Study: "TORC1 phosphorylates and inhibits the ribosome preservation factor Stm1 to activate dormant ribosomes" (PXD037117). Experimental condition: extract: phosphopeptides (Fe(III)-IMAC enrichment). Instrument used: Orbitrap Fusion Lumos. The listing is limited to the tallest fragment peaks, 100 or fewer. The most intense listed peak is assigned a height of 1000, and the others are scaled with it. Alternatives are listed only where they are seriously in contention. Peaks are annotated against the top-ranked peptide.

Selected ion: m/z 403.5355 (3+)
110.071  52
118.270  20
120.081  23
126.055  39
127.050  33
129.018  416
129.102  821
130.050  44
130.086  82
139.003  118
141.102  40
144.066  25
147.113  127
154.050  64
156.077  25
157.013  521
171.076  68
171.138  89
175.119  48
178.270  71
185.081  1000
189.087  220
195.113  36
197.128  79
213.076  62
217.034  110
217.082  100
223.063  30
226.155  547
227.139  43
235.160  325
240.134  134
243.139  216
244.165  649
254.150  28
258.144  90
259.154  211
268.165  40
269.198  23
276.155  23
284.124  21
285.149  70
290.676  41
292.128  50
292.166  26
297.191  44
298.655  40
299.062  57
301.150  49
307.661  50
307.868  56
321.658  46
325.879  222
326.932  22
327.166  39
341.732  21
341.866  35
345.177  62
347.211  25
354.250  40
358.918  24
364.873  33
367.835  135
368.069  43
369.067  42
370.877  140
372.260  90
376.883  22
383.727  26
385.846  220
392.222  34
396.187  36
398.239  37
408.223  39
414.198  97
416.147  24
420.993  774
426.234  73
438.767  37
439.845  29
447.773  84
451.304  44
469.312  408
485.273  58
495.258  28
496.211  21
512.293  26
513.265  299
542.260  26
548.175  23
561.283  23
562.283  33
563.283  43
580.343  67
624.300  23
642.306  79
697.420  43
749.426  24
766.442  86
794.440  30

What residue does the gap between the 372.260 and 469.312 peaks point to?
The gap is 97.052, which matches proline (P), residue mass 97.053.

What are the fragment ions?
147.113 y1; 244.165 y2; 372.260 y3; 469.312 y4; 235.160 y4(2+); 697.420 y6; 561.283 y9(2+); 217.082 b2; 345.177 b3; 129.102 y1-H2O; 130.086 y1-NH3; 226.155 y2-H2O; 227.139 y2-NH3; 354.250 y3-H2O; 451.304 y4-H2O; 580.343 y5-H2O; 290.676 y5-H2O(2+); 766.442 y7-H3PO4; 383.727 y7-H3PO4(2+); 447.773 y8-H3PO4(2+); 512.293 y9-H3PO4(2+); 327.166 b3-H2O; 414.198 b4-H3PO4; 513.265 b5-H3PO4; 642.306 b6-H3PO4; 321.658 b6-H3PO4(2+); 189.087 a2; 370.877 precursor-H3PO4(3+)

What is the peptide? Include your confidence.
SEKS[+79.9663]VEPKPK
Confidence: 0.99
Close rivals: none close